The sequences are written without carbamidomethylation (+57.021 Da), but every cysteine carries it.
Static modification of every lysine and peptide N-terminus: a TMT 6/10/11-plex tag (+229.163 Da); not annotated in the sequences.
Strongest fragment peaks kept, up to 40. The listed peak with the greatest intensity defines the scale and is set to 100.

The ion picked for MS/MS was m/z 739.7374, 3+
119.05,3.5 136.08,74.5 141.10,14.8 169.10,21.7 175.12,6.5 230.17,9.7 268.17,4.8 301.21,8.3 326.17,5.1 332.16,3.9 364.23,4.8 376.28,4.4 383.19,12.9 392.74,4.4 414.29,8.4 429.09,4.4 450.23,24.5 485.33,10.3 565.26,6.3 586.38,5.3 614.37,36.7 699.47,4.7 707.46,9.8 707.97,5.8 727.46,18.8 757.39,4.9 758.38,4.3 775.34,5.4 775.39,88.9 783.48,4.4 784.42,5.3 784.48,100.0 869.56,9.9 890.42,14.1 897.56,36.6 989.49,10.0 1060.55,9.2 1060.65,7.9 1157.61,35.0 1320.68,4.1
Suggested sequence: AIAELGIYPAVDPLDSTSR (prob. 99%)
PTMs: only the fixed ones
Precursor mass error: +0.5 ppm
Matched intensity: 81%
Bond coverage: 13 of 18
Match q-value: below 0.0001
Order taken from the database: Y8-A10, P13-L14, S16-S18
Labelled peaks: 136.08 -> immonium Y, 141.10 -> int. PA-CO, 169.10 -> int. PA, 175.12 -> y(1), 230.17 -> whole tag, 268.17 -> int. PAV, 301.21 -> b(1), 326.17 -> int. DPL, 332.16 -> int. YPA, 383.19 -> int. PAVD, 414.29 -> b(2), 450.23 -> y(4), 485.33 -> b(3), 565.26 -> y(5), 614.37 -> b(4), 727.46 -> b(5), 775.39 -> y(7), 784.48 -> b(6), 869.56 -> a(7), 890.42 -> y(8), 897.56 -> b(7), 989.49 -> y(9)

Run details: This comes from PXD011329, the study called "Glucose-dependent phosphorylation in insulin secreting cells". Organism(s): Rattus norvegicus. Sample details: strain: INS-1E; material: cell lysate; medium: Krebs-Ringer bicarbonate HEPES buffer; multiplexed conditions: high glucose 16.7 mM and low glucose 2.5 mM at 5, 30 and 60 min. The proteins were cleaved with trypsin. The spectra were recorded on LTQ Orbitrap Elite.